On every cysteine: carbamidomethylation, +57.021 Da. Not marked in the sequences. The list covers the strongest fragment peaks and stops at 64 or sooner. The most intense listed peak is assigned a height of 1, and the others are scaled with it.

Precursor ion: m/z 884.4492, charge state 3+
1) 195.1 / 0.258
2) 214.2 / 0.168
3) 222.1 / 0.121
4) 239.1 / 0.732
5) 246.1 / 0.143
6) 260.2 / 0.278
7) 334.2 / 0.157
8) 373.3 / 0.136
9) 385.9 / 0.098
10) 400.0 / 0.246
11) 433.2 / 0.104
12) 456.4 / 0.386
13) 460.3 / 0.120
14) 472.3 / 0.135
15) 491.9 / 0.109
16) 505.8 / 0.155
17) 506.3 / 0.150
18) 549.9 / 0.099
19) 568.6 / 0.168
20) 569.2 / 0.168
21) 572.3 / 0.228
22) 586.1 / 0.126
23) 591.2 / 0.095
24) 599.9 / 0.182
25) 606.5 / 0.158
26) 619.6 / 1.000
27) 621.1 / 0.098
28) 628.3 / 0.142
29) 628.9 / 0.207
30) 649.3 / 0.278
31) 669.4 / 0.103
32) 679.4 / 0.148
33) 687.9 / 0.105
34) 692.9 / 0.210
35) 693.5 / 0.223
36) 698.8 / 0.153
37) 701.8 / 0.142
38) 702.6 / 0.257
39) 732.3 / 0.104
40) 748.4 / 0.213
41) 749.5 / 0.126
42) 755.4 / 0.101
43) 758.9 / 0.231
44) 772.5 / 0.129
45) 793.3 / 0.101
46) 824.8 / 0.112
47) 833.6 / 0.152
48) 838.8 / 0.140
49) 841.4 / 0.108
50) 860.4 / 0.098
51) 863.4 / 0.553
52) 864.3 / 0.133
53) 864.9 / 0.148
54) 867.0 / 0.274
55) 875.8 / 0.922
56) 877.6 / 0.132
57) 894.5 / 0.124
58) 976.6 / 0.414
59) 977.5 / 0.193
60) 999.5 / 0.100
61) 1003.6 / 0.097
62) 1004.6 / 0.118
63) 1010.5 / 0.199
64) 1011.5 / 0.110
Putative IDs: {"THPVHPELVSGTFLCLDCQTVIK": 0.99}
PTMs: only the fixed ones; Formula: C117H187N31O35S2; Mass error: +0.4 ppm; Bonds covered: 12 of 22; Order not shown by the fragments: T1-H2, P3-H5, E7-L8, S10-T12, L14-C15, C18-Q19, T20-V21, I22-K23
Annotated peaks:
260.2: y2
460.3: y4
748.4: y6
863.4: y7
976.6: y8
698.8: y11²⁺
239.1: b2
572.3: b5
669.4: b6
456.4: b8²⁺
1010.5: b9
505.8: b9²⁺
628.3: b12²⁺
701.8: b13²⁺
619.6: b12-H2O²⁺
864.3: y7+i
977.5: y8+i
1011.5: b9+i

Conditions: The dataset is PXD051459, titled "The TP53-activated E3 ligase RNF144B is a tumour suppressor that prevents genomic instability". The biological source of the sample is Mus musculus. Conditions of this sample: material: oncogene-expressing (E1A, HRas G12V) mouse embryonic fibroblasts; genotype: Rnf144b knockdown (shRNA); medium: DMEM with 10% FBS. Proteins were subjected to digestion with trypsin. MS instrument: Orbitrap Eclipse | fragmentation: HCD. Fragment tolerance: 0.5 m/z.